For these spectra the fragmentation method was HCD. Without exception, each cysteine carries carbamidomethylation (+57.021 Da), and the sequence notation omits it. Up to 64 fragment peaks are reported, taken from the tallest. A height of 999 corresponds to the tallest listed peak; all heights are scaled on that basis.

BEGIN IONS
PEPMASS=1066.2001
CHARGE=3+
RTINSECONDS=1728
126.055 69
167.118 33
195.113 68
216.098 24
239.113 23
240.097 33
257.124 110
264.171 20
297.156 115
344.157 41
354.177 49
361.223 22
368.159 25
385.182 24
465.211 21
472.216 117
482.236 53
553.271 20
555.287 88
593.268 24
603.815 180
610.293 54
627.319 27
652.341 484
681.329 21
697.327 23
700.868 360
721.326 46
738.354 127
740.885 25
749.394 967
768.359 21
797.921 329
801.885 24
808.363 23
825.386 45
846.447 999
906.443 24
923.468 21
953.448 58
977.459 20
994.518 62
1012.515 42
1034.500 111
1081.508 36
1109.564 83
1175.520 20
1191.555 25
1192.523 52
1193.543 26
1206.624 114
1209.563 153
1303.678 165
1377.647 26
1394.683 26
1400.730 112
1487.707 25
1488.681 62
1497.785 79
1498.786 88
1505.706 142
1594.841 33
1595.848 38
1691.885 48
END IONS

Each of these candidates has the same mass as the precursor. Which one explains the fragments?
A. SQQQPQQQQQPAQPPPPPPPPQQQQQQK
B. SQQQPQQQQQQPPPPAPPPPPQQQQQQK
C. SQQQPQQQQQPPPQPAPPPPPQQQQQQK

A (SQQQPQQQQQPAQPPPPPPPPQQQQQQK). A count of matched b and y ions gives 26 for A, 18 for B and 18 for C.

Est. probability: 0.99
Matched peaks: 167.118 int. PP-28, 195.113 int. PP, 216.098 b2, 257.124 int. QQ, 297.156 int. QPA, 344.157 b3, 354.177 int. QQP, 385.182 int. QQQ, 472.216 b4, 482.236 int. QQQP, 555.287 y9(2+), 603.815 y10(2+), 610.293 int. PQQQQ, 652.341 y11(2+), 697.327 b6, 700.868 y12(2+), 738.354 int. PQQQQQ, 740.885 y13-17(2+), 749.394 y13(2+), 797.921 y14(2+), 808.363 b7-17, 825.386 b7, 846.447 y15(2+), 953.448 b8, 994.518 y18(2+), 1012.515 y8, 1081.508 b9, 1109.564 y9, 1191.555 b10-18, 1206.624 y10, 1209.563 b10, 1303.678 y11, 1377.647 b12, 1400.730 y12, 1487.707 b13-18, 1488.681 b13-17, 1497.785 y13, 1498.786 y13 13C, 1505.706 b13, 1594.841 y14, 1595.848 y14 13C, 1691.885 y15